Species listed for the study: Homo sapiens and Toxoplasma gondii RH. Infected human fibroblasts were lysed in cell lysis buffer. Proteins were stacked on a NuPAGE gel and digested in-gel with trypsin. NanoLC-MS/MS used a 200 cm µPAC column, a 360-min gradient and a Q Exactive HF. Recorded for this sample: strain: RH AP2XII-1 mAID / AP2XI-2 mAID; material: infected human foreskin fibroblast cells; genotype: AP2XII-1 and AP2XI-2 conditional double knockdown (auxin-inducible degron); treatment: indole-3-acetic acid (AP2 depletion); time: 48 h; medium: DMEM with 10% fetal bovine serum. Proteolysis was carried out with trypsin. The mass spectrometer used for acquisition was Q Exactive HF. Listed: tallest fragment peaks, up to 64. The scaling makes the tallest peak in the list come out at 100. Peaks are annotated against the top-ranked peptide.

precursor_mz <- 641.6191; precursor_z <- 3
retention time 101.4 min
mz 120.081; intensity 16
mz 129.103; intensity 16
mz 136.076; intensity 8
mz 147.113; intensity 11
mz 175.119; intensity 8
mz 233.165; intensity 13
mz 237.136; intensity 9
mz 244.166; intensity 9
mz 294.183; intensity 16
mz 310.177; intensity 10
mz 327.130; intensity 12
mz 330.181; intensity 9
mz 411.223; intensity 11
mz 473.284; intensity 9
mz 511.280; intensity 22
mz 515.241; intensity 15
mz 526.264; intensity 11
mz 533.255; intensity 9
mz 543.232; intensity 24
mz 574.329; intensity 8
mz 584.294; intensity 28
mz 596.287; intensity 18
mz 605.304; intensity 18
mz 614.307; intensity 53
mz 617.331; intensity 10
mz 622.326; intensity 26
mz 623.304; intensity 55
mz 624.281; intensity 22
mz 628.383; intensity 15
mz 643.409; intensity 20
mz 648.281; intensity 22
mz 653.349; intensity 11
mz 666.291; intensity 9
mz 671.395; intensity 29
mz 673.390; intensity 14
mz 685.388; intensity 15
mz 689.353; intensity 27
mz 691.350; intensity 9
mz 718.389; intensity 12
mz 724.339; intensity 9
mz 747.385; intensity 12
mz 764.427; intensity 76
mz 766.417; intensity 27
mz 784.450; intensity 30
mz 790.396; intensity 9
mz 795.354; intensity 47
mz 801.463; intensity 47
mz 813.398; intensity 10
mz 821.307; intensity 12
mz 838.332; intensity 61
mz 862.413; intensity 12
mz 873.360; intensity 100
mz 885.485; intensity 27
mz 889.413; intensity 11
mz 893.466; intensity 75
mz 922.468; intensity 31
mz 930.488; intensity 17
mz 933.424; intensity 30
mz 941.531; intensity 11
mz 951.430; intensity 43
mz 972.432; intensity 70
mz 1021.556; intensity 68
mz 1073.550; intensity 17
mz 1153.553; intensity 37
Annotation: 873.360 [y6], 972.432 [y7], 838.332 [b8], 951.430 [b9], 933.424 [y15²⁺], 648.281 [b6-H2O], 129.103 [y1-H2O], 821.307 [b8-NH3], 147.113 [y1], 310.177 [y2], 666.291 [b6], 136.076 [Y immonium]
ID: GHDLNEDGLVSW(diox)EEYK
Est. probability: 0.35
Neutral mass: 1921.835 Da